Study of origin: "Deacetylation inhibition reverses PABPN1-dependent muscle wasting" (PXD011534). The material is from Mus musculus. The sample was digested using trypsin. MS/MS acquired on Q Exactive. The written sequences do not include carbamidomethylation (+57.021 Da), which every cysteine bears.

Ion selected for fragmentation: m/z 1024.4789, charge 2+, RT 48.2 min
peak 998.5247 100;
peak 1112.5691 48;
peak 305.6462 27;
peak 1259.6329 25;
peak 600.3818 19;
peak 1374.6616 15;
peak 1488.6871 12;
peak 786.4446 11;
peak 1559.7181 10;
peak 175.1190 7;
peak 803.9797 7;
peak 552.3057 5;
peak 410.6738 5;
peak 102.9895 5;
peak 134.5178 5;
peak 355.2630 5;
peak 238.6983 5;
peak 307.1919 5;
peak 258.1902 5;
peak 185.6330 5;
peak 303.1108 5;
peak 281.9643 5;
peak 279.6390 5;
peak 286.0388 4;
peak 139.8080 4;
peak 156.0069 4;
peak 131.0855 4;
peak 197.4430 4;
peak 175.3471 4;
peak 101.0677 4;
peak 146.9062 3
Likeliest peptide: GTVCAANDFNPDADAK[Acetyl]ALR
Certainty: 0.99
Modifications: acetylation on K16
Chemical formula: C85H134N26O31S
Monoisotopic mass: 2046.9429 Da
Matched intensity: 62%
Fragment annotation:
ion	m/z
y1	175.1190
y5	600.3818
y7	786.4446
y9	998.5247
y10	1112.5691
y11	1259.6329
y12	1374.6616
int. CAA	303.1108